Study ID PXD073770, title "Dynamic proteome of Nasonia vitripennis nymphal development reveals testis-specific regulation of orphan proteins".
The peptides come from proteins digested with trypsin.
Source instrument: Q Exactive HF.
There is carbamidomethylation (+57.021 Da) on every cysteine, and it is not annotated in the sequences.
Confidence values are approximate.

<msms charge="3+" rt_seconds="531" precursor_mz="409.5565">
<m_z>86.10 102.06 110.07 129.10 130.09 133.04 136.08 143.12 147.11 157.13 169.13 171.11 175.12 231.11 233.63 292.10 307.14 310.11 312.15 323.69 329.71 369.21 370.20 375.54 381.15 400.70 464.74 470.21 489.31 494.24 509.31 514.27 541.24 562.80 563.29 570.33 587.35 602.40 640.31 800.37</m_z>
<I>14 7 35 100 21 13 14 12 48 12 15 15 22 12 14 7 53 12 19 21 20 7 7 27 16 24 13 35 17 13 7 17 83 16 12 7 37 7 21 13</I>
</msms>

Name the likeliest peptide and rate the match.
- KKSATAVAYCK (99%)

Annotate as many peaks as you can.
147.11 = y1+ +K; 307.14 = y2+ +C; 470.21 = y3+ +Y; 541.24 = y4+ +A; 640.31 = y5+ +V; 129.10 = b2++ +KK; 587.35 = b6+; 130.09 = y1-NH3+; 312.15 = y5-NH3++; 570.33 = b6-NH3+; 143.12 = AV-CO internal; 171.11 = AV internal; 133.04 = immonium C(cam); 136.08 = immonium Y

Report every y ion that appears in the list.
y1, y2, y3, y4 and y5.

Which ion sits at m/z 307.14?
The signal at m/z 307.14 corresponds to y2+, namely the last 2 residues (CK), charge 1+.

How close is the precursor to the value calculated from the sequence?
That is an error of -1.0 ppm, since the calculated m/z is 409.5569.